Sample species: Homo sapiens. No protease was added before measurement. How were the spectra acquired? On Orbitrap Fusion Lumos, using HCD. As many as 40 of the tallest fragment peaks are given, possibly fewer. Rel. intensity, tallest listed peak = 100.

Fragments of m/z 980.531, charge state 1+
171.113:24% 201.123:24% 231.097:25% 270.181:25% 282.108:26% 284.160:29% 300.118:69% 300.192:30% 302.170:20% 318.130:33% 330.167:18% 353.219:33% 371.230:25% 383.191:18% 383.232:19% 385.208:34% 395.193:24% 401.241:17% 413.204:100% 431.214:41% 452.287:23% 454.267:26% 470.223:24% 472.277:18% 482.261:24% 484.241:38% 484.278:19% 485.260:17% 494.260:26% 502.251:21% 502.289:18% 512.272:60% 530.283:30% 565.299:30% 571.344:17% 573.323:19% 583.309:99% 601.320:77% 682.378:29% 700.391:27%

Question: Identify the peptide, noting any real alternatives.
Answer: ETSLVAVVY
Estimated confidence: very high

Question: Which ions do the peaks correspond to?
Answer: 413.204 is b4-H2O, 583.309 is b6-H2O, 601.320 is b6, 512.272 is b5-H2O, 431.214 is b4, 318.130 is b3, 300.192 is internal SLV, 530.283 is b5, 682.378 is b7-H2O, 284.160 is internal TSL-H2O, 700.391 is b7, 371.230 is internal SLVA, 231.097 is b2, 270.181 is internal VAV, 201.123 is internal SL, 171.113 is internal VA, 302.170 is internal TSL, 573.323 is a6, 502.289 is a5, 401.241 is internal TSLV

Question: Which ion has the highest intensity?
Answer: It is b4-H2O at m/z 413.204: the first 4 residues (ETSL), charge 1+ after loss of water.

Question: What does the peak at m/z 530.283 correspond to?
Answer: Assignment for m/z 530.283: b5, i.e. the first 5 residues (ETSLV), charge 1+.